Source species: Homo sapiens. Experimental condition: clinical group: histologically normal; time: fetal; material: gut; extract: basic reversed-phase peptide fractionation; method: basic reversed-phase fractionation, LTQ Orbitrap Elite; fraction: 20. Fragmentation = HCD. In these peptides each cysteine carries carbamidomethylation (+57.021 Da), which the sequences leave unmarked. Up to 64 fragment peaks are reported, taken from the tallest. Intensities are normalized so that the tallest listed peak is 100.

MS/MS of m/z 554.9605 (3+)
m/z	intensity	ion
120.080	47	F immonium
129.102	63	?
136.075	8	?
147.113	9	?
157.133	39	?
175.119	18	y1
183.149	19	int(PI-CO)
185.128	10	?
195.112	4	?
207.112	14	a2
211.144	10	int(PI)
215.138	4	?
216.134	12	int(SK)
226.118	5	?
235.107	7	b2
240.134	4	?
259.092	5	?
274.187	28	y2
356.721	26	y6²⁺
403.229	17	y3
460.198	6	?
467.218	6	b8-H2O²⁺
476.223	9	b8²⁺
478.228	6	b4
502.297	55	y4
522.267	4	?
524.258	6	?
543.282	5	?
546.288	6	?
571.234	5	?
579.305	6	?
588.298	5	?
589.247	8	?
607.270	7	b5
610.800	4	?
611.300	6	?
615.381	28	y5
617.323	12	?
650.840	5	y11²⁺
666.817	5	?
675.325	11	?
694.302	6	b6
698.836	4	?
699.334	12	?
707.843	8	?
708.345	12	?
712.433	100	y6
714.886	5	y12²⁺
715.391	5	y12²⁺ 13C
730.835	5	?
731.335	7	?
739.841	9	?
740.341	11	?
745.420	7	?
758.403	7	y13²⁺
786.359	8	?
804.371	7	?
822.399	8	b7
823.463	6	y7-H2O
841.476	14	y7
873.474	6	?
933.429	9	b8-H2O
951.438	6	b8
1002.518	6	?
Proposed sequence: FSKDESKEPIVEVR
Estimated confidence: firm
Bond coverage: 13 of 13
Source protein: Neural cell adhesion molecule 1 (NCAM1, P13591)
Species: Homo sapiens
Observed mass: 1661.860 Da